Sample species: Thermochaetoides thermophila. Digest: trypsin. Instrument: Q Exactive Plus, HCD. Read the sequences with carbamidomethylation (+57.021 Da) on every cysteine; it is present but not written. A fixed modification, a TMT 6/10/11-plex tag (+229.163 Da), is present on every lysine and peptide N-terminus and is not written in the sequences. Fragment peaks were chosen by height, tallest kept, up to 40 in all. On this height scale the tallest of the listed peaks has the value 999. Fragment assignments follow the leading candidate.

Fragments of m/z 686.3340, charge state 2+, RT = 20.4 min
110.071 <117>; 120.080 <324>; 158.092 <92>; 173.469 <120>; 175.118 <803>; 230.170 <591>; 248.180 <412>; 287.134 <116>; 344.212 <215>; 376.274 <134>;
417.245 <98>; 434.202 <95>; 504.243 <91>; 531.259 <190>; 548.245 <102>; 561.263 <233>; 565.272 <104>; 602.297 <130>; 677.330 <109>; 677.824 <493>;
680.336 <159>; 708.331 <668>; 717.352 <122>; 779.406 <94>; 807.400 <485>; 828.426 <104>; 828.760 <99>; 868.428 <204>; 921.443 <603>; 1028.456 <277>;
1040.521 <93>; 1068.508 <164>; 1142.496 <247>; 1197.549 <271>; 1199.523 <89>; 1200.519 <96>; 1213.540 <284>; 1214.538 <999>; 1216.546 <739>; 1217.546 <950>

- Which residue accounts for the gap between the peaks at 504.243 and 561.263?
  For a gap of 57.020, the match is glycine (G), with residue mass 57.021.

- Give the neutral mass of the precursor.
  1370.653 Da, the result of (m/z minus 1.00728) times 2.

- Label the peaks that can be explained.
  175.118 [y1] | 708.331 [b4] | 921.443 [b6] | 230.170 [cleaved tag] | 677.824 [precursor-NH3++] | 807.400 [b5] | 120.080 [immonium F] | 1028.456 [y8] | 1197.549 [b8] | 561.263 [b3] | 344.212 [b1] | 868.428 [y7] | 1068.508 [b7] | 680.336 [a4] | 287.134 [y2-NH3] | 677.330 [precursor-H2O++] | 565.272 [y4] | 548.245 [y4-NH3] | 434.202 [y3-NH3] | 779.406 [a5] | 1040.521 [a7] | 158.092 [y1-NH3] | 504.243 [b2]

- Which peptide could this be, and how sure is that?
  NCGFVNFER (99%)